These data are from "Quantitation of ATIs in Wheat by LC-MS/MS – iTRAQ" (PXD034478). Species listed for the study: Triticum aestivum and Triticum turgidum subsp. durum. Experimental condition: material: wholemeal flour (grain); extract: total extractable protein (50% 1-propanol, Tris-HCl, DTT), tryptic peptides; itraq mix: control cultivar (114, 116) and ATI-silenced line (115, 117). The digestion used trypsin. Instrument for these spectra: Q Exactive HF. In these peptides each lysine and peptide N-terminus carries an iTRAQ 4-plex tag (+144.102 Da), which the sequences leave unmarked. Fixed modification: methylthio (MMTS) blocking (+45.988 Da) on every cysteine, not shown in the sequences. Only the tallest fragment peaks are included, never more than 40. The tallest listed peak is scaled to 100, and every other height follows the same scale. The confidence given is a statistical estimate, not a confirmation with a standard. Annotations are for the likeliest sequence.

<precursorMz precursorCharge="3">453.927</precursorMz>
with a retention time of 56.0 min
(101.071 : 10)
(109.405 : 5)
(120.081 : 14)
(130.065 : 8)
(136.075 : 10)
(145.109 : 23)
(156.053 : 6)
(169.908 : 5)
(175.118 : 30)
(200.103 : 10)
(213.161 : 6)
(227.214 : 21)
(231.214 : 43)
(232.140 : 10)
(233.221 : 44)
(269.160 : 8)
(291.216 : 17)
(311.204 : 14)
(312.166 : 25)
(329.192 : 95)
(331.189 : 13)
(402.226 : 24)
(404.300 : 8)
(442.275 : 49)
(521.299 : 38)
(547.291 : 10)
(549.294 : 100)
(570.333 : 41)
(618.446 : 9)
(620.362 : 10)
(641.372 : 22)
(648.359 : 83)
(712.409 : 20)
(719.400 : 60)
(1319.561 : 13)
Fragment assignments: 101.071 immonium Q; 120.081 immonium F; 145.109 tag ion; 175.118 y1; 200.103 int AQ; 232.140 y2; 312.166 y3-NH3; 329.192 y3; 331.189 b1; 402.226 b2; 442.275 y4; 521.299 a3; 549.294 b3; 570.333 y5; 641.372 y6; 648.359 b4; 712.409 y7; 719.400 b5
Suggested sequence: WAFVAAQLPGR - 0.99
Calculated mass: 1358.7581 Da | Explained intensity: 74% | Cleavages seen: 10 of 10 | Protein: MYB-related protein (TRITD_1Av1G171690, A0A9R0UYC7) | Protein positions: 66-76 | Neutral mass: 1358.759 Da | Order not shown by the fragments: none